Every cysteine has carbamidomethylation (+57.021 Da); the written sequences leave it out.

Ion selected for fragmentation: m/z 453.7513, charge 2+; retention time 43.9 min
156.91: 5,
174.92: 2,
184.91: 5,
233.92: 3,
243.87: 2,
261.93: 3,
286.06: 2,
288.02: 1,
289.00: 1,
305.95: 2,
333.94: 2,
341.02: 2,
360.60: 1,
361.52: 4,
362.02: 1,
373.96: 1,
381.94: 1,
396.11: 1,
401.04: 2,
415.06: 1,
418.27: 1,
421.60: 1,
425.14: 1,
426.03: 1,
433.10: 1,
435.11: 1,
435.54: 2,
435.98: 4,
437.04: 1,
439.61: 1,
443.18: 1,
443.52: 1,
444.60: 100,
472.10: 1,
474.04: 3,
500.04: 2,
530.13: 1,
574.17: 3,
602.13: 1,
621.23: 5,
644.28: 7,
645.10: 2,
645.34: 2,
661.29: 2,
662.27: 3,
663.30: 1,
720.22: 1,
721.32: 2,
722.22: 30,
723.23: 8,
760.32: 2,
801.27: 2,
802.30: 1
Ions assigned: 444.60 precursor-18^2; 722.22 y6; 723.23 y6 isotope; 156.91 a2; 184.91 b2; 621.23 y5; 361.52 y6^2; 286.06 b3; 401.04 b4
Putative peptide: ALTDVLM(+15.99)K
Certainty: 99%
Calculated monoisotopic mass: 905.4892 Da | Error: -1.3 ppm | Matched intensity: 67% | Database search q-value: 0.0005 | Observed mass: 905.488 Da | Order taken from the database: A1-L2, V5-K8

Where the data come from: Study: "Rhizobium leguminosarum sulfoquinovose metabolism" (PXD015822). The material is from Rhizobium cf. leguminosarum. Whole-cell lysates in SDS buffer, acetone precipitation, urea/thiourea resuspension, TCEP reduction, chloroacetamide alkylation, overnight trypsin digestion, C18 StageTip cleanup; label-free DDA on LTQ Orbitrap Elite. The sample: material: whole cell lysate; treatment: sulfoquinovose. Proteolysis: trypsin. Fragment spectra were generated by CID and measured on LTQ Orbitrap Elite. The fragment scans are low resolution (about ±0.5 m/z).